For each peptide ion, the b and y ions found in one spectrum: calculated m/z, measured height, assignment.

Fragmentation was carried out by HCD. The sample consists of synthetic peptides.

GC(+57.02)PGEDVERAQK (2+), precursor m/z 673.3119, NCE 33
147.1128 30 y1
218.0594 150 b2
275.1714 7 y2
315.1122 4 b3
346.2085 10 y3
372.1336 10 b4
423.2274 3 y7 2+
487.7487 14 y8 2+
502.3096 39 y4
516.2595 33 y9 2+
564.7858 999 y10 2+
600.2591 4 b11 2+
616.2031 2 b6
631.3522 46 y5
644.8011 26 y11 2+
715.2715 2 b7
730.4206 71 y6
845.4476 84 y7
974.4902 37 y8
1031.5116 89 y9
1071.4524 7 b10
1128.5643 343 y10
1199.5110 15 b11

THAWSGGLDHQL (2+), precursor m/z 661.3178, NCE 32
132.1019 119 y1
239.1139 999 b2
260.1605 115 y2
310.1510 584 b3
397.2194 149 y3
496.2303 83 b4
512.2463 95 y4
531.7412 110 b10 2+
583.2623 78 b5
595.7705 151 b11 2+
739.3734 82 y7
826.4053 242 y8
925.4163 158 b9
1012.4847 298 y9
1062.4752 80 b10
1083.5217 453 y10

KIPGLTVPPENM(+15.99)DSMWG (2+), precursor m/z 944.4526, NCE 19
242.1863 144 b2
262.1186 114 y2
709.4607 932 b7
813.8969 162 b15 2+
906.9366 232 b16 2+
1032.6088 47 b10
1082.3917 46 y9
1179.4446 999 y10
1379.5607 41 y12
1408.7141 87 b13
1626.7866 61 b15
1646.7189 190 y15

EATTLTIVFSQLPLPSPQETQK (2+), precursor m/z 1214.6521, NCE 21
147.1128 11 y1
275.1714 25 y2
376.2191 54 y3
403.1823 7 b4
505.2617 31 y4
516.2664 32 b5
617.3141 35 b6
633.3203 6 y5
730.3730 291 y6
817.4050 14 y7
829.4666 149 b8
914.4578 612 y8
957.0226 11 y17 2+
976.5350 104 b9
1027.5419 46 y9
1063.5670 50 b10
1124.5946 999 y10
1191.6256 124 b11
1237.6787 222 y11
1304.7096 479 b12
1365.7373 74 y12
1401.7625 12 b13
1452.7693 156 y13
1514.8464 114 b14
1599.8376 141 y14
1698.9061 133 y15
1698.9313 133 b16
1811.9902 23 y16
1913.0378 15 y17

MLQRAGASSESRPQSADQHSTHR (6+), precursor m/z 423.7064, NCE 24
175.1190 78 y1
245.1318 101 b2
319.1619 73 y5 2+
329.1787 31 b6 2+
364.6972 49 b7 2+
383.1912 133 y6 2+
408.2133 104 b8 2+
413.2256 73 y3
421.8657 60 y11 3+
440.7047 243 y7 2+
476.2232 138 y8 2+
500.2576 152 y4
502.9101 999 y13 3+
519.7392 147 y9 2+
529.5950 41 b15 3+
545.9243 374 y14 3+
574.9349 185 y15 3+
603.9456 55 y16 3+
637.3165 41 y5
728.3872 62 b7

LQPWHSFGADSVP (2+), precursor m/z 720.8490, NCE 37
116.0706 999 y1
215.1390 54 y2
242.1499 435 b2
662.3409 73 b5
749.3729 41 b6
896.4413 46 b7
953.4628 27 b8
1024.4999 37 b9
1139.5269 53 b10
1226.5588 71 b11

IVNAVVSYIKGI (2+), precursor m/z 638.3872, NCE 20
132.1019 29 y1
189.1234 179 y2
213.1598 639 b2
317.2183 335 y3
327.2027 190 b3
398.2398 502 b4
430.3024 120 y4
497.3082 505 b5
532.3110 98 y10 2+
544.3292 58 b10 2+
572.8398 124 b11 2+
581.8452 37 y11 2+
593.3657 150 y5
596.3766 273 b6
680.3978 604 y6
683.4086 66 b7
779.4662 999 y7
846.4720 64 b8
878.5346 461 y8
949.5717 161 y9
959.5560 220 b9
1063.6146 680 y10
1087.6510 57 b10
1144.6725 61 b11
1162.6830 48 y11

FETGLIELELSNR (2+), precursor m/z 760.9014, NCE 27
175.1190 439 y1
277.1183 454 b2
376.1939 286 y3
548.2715 290 b5
618.3206 436 y5
731.4046 421 y6
860.4472 989 y7
973.5313 999 y8
1086.6154 287 y9
1143.6368 606 y10
1244.6844 634 y11

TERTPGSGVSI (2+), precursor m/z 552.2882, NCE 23
132.1019 91 y1
219.1339 999 y2
231.0975 40 b2
318.2024 21 y3
365.1799 3 b7 2+
375.2238 19 y4
387.1987 24 b3
393.6907 90 b8 2+
443.2249 409 b9 2+
462.2558 15 y5
486.7409 692 b10 2+
488.2463 117 b4
501.7644 3 y10 2+
519.2773 6 y6
585.2991 3 b5
616.3301 93 y7
642.3206 36 b6
717.3777 13 y8
729.3526 61 b7
786.3741 184 b8
873.4789 50 y9
885.4424 903 b9
972.4745 129 b10
1002.5214 3 y10

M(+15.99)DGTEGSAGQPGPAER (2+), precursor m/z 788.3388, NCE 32
175.1190 77 y1
263.0696 166 b2
320.0911 88 b3
421.1388 53 b4
472.2514 61 y4
529.2729 46 y5
626.3256 999 y6
811.4057 343 y8
882.4428 224 y9
969.4749 147 y10
1026.4963 505 y11
1155.5389 272 y12
1256.5865 112 y13
1313.6080 110 y14
1428.6350 40 y15